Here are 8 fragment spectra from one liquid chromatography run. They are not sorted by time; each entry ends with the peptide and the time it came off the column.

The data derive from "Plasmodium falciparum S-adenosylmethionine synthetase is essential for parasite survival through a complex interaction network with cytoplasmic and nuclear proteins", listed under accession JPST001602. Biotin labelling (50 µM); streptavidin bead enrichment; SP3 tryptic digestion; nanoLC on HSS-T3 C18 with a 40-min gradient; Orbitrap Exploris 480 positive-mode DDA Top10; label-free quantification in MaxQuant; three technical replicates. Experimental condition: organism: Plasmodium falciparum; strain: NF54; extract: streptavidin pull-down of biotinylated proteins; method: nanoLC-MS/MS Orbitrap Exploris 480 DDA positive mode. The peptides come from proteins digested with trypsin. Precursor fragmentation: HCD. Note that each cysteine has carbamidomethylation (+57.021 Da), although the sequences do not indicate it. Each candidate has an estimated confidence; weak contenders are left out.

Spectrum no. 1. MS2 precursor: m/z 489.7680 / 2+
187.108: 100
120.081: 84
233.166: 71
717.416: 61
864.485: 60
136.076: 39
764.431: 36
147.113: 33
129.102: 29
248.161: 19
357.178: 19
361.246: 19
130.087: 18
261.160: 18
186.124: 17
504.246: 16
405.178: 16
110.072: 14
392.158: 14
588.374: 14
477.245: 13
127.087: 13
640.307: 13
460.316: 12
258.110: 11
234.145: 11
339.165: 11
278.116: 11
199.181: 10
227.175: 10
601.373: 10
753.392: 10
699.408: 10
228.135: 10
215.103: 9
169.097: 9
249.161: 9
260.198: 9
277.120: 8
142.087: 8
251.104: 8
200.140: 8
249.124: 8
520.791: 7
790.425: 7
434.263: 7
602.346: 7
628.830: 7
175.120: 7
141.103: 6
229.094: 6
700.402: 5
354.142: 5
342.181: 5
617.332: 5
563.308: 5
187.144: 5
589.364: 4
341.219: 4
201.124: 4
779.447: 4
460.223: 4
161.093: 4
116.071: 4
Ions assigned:
129.102	y1-H2O+
130.087	y1-NH3+
136.076	Y immonium
147.113	y1+
187.108	a2+
215.103	b2+
260.198	y2+
341.219	NII internal
392.158	YNN internal
601.373	y5+
764.431	y6+
Best match: DVYNNIIK 90%
Further peaks fit a co-eluting peptide: IFEQVITK [z=2] - y2+ 248.161, b2+ 261.160, y3+ 361.246, y4+ 460.316, y5+ 588.374, b5+ 617.332, y6+ 717.416, y7+ 864.485
tR = 25.2 min

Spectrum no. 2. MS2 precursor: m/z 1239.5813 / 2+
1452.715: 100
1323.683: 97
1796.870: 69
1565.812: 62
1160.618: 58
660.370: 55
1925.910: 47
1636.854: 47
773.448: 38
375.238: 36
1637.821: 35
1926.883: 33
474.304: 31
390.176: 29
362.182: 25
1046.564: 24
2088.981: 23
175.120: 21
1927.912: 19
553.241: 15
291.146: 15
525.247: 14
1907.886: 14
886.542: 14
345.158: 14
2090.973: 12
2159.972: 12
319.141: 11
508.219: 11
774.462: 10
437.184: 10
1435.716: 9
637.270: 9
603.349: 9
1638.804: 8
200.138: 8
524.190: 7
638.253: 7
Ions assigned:
175.120	y1+
291.146	a4+
319.141	b4+
345.158	CAL internal
362.182	a5+
375.238	y3+
390.176	b5+
474.304	y4+
525.247	a6+
553.241	b6+
603.349	y5+
660.370	y6+
773.448	y7+
886.542	y8+
1046.564	y9+
1160.618	y10+
1323.683	y11+
1435.716	y12-NH3+
1452.715	y12+
1565.812	y13+
1636.854	y14+
1796.870	y15+
1907.886	y16-H2O+
1925.910	y16+
2088.981	y17+
2159.972	y18+
Best match: GGGFAYECALEYNCILGEVSLR 99%
tR = 41.5 min

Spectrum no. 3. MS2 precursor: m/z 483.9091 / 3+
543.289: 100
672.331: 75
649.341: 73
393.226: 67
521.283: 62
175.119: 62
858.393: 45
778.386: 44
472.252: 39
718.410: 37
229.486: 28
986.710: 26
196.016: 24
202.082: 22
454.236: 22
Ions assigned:
175.119	y1+
393.226	y3+
454.236	b4-H2O+
472.252	b4+
521.283	y4+
543.289	b5+
649.341	y6+
672.331	b6+
778.386	y7+
858.393	b8+
Best match: REVSAEEGAQFAR 99%
tR = 17.7 min

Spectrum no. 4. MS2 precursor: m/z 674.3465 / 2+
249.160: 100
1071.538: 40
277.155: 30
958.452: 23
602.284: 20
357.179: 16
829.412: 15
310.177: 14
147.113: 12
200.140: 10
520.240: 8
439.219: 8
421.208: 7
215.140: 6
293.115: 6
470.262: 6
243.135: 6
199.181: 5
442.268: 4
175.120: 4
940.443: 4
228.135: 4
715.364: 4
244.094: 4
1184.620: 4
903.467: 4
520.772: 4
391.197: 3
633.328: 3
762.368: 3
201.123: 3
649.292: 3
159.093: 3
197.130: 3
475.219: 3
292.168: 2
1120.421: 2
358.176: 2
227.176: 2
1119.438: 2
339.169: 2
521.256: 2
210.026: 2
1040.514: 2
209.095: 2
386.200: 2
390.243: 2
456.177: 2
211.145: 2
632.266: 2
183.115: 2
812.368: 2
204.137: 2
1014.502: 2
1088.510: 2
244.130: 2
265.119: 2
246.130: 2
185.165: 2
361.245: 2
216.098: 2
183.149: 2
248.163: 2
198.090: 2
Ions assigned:
147.113	y1+
199.181	II-CO internal
200.140	NI-CO internal
215.140	IE-CO internal
216.098	EN-CO internal
227.176	II internal
228.135	NI internal
243.135	IE internal
244.094	EN internal
249.160	a2+
265.119	YE-CO internal
277.155	b2+
292.168	y2-H2O+
293.115	YE internal
310.177	y2+
339.169	IEN-H2O internal
357.179	IEN internal
390.243	b3+
391.197	NIY internal
421.208	y3-H2O+
439.219	y3+
456.177	YEY internal
470.262	IIEN internal
520.240	ENIY internal
602.284	y4+
633.328	b5+
715.364	y5+
829.412	y6+
940.443	y7-H2O+
958.452	y7+
1071.538	y8+
1184.620	y9+
Best match: YIIENIYEYK 99%
tR = 30.8 min

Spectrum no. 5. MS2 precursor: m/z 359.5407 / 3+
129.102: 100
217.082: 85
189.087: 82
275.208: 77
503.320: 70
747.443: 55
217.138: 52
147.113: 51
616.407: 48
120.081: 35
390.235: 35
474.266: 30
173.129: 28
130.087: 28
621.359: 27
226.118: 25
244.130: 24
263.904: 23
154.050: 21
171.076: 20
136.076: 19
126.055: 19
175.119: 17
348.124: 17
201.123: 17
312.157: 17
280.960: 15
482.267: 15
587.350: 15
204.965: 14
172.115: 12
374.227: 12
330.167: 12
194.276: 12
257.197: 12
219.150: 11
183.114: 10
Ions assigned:
129.102	y1-H2O+
130.087	y1-NH3+
147.113	y1+
173.129	a2+
183.114	b2-H2O+
189.087	SE-CO internal
201.123	b2+
217.082	SE internal
244.130	DK internal
257.197	y2-H2O+
275.208	y2+
312.157	b3-H2O+
330.167	b3+
348.124	SEM internal
374.227	y6++
390.235	y3+
482.267	y8++
503.320	y4+
616.407	y5+
747.443	y6+
Best match: LSEMILDKK 99%
tR = 21.9 min

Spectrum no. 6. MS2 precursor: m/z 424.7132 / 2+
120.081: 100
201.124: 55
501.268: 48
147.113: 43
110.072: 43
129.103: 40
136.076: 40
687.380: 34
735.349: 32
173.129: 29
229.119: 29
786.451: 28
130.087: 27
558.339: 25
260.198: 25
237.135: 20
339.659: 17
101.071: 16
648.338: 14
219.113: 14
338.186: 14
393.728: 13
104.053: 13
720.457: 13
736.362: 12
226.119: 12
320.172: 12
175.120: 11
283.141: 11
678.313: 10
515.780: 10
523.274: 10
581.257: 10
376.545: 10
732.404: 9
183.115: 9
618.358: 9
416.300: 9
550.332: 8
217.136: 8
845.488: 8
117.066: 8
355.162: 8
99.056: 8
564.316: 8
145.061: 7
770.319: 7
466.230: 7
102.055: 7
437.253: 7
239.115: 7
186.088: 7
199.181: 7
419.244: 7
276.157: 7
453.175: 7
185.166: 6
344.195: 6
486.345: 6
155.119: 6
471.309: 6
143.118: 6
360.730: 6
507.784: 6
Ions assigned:
120.081	F immonium
129.103	y1-H2O+
130.087	y1-NH3+
143.118	a2+
147.113	y1+
339.659	y6++
466.230	y4+
581.257	y5+
678.313	y6+
Best match: LGPDDFGK 98%
Further peaks fit a co-eluting peptide: FPGQLNSDLRK [z=3] - y3+ 416.300, y5+ 618.358, y6+ 732.404, y7+ 845.488
tR = 22.0 min

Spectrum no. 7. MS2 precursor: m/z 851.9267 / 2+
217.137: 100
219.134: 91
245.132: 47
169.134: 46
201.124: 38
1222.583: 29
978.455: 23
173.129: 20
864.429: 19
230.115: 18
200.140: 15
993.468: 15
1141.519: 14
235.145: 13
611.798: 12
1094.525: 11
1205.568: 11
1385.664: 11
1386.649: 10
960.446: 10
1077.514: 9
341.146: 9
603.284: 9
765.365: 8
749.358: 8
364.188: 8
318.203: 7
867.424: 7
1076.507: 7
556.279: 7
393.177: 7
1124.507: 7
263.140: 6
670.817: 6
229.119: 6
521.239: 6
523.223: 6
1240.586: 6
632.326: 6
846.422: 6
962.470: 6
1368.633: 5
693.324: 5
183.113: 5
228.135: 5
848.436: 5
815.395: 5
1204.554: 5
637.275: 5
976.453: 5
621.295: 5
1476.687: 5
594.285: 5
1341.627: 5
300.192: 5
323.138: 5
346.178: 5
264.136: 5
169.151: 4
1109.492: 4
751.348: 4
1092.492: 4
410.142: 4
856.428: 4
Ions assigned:
201.124	y2-H2O+
217.137	a2+
219.134	y2+
229.119	VE internal
230.115	TQ internal
235.145	YV-CO internal
245.132	b2+
263.140	YV internal
300.192	y3-H2O+
318.203	y3+
346.178	YVT-H2O internal
364.188	YVT internal
393.177	TQY internal
410.142	MYD internal
521.239	YDNK internal
523.223	b4+
603.284	b10-NH3++
611.798	b10++
637.275	b5+
693.324	b11++
765.365	b6+
846.422	b7-H2O+
864.429	b7+
976.453	b8-NH3+
993.468	b8+
1076.507	b9-H2O+
1077.514	b9-H2O+ M+1
1094.525	b9+
1204.554	b10-H2O+
1205.568	b10-NH3+
1222.583	b10+
1368.633	b11-NH3+
1385.664	b11+
Best match: IMYDNKVETQYVTV 99%
tR = 29.1 min

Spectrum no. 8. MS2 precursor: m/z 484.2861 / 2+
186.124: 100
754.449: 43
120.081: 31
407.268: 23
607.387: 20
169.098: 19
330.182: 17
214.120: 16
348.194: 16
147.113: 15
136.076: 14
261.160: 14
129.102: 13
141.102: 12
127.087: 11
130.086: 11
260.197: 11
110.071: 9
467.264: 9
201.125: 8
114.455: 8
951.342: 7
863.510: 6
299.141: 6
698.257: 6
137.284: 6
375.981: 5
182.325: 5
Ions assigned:
120.081	F immonium
129.102	y1-H2O+
130.086	y1-NH3+
147.113	y1+
186.124	a2+
201.125	SI internal
214.120	b2+
260.197	y2+
261.160	IF internal
330.182	FSI-H2O internal
348.194	FSI internal
407.268	y3+
607.387	y5+
754.449	y6+
Best match: NVFSIFLK 99%
tR = 40.0 min